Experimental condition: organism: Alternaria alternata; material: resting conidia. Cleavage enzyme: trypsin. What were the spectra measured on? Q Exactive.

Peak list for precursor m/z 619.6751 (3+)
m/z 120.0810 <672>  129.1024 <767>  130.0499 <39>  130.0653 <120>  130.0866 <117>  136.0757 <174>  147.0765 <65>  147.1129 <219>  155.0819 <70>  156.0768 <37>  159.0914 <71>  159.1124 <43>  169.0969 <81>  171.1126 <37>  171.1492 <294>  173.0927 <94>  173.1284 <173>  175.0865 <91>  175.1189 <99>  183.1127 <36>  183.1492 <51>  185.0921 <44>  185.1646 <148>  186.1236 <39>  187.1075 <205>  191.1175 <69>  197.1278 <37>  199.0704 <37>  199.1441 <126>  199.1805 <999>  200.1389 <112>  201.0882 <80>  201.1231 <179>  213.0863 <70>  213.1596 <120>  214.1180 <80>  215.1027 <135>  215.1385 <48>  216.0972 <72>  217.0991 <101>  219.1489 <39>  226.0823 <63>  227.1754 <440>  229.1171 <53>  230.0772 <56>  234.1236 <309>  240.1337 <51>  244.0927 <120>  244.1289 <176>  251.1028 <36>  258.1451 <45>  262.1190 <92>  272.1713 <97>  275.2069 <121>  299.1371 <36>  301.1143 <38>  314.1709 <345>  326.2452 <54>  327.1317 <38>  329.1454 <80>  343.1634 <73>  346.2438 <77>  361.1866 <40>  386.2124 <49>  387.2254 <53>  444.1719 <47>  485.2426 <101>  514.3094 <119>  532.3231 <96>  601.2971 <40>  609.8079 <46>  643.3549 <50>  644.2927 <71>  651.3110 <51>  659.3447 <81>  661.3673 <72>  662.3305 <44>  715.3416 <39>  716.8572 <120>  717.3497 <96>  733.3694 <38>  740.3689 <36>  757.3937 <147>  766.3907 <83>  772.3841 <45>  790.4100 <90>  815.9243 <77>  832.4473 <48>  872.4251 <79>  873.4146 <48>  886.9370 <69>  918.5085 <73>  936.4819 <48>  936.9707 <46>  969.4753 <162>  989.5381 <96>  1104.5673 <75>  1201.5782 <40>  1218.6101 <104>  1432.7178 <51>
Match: IIVVDVNDAKEEWAKK
How sure: 0.99
Chemical formula: C84H137N21O26 | Theoretical neutral mass: 1856.0044 Da | Precursor error: -0.5 ppm | Matched intensity: 42% | Bonds covered: 14 of 15 | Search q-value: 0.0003 | Observed mass: 1856.003 Da
Identified fragments: 129.10 y1-18 | 130.09 y1-17 | 147.11 y1 | 159.09 immonium W | 199.18 a2 | 227.18 b2 | 275.21 y2 | 301.11 internal-NDA | 314.17 internal-VVD | 326.25 b3 | 329.15 internal-DVN | 346.24 y3 | 444.17 internal-DVND | 514.31 y4-18 | 532.32 y4 | 601.30 y10-17(2+) | 609.81 y10(2+) | 643.35 y5-18 | 659.34 y11(2+) | 661.37 y5 | 716.86 y12(2+) | 766.39 y13(2+) | 790.41 y6 | 815.92 y14(2+) | 918.51 y7 | 989.54 y8 | 1104.57 y9 | 1201.58 y10-17 | 1218.61 y10 | 1432.72 y12